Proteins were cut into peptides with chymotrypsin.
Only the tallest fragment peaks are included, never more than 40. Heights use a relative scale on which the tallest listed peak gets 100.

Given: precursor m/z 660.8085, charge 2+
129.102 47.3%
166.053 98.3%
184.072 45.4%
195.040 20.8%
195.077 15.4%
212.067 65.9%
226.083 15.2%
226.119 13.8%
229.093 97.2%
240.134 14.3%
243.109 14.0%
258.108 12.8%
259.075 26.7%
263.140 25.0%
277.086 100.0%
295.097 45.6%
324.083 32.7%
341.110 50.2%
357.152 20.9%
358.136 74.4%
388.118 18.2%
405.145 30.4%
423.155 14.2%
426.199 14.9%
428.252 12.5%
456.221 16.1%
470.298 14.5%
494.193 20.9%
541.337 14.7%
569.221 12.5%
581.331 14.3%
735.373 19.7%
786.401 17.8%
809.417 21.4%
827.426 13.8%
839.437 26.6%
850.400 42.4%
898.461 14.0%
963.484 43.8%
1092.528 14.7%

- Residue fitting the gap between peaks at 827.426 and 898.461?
  The step is 71.035; alanine (A) has residue mass 71.037 and matches it.

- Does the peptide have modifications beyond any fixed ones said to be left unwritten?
  Reportable modification: yes; oxidation on M11.

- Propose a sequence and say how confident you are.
  NNELDKLAQEM(+15.99)
ID confidence: secure, 99%

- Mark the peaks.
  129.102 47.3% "unknown"
166.053 98.3% "y1"
184.072 45.4% "unknown"
195.040 20.8% "unknown"
195.077 15.4% "unknown"
212.067 65.9% "b2-NH3"
226.083 15.2% "unknown"
226.119 13.8% "unknown"
229.093 97.2% "b2"
240.134 14.3% "unknown"
243.109 14.0% "unknown"
258.108 12.8% "int QE"
259.075 26.7% "unknown"
263.140 25.0% "unknown"
277.086 100.0% "y2-H2O"
295.097 45.6% "y2"
324.083 32.7% "unknown"
341.110 50.2% "b3-NH3"
357.152 20.9% "unknown"
358.136 74.4% "b3"
388.118 18.2% "unknown"
405.145 30.4% "y3-H2O"
423.155 14.2% "y3"
426.199 14.9% "unknown"
428.252 12.5% "int DKLA"
456.221 16.1% "unknown"
470.298 14.5% "int LDKL"
494.193 20.9% "y4"
541.337 14.7% "unknown"
569.221 12.5% "b5-NH3"
581.331 14.3% "unknown"
735.373 19.7% "y6"
786.401 17.8% "y7-CH4SO"
809.417 21.4% "b7-H2O"
827.426 13.8% "b7"
839.437 26.6% "unknown"
850.400 42.4% "y7"
898.461 14.0% "b8"
963.484 43.8% "y8"
1092.528 14.7% "y9"

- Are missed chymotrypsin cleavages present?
  Count: 2. Location: after L4 and L7.

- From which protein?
  Small ribosomal subunit protein uS15m (mrps-15, Q9NAP9), residues 275 to 285.

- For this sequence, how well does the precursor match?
  Calculated m/z: 660.8086; error: -0.2 ppm.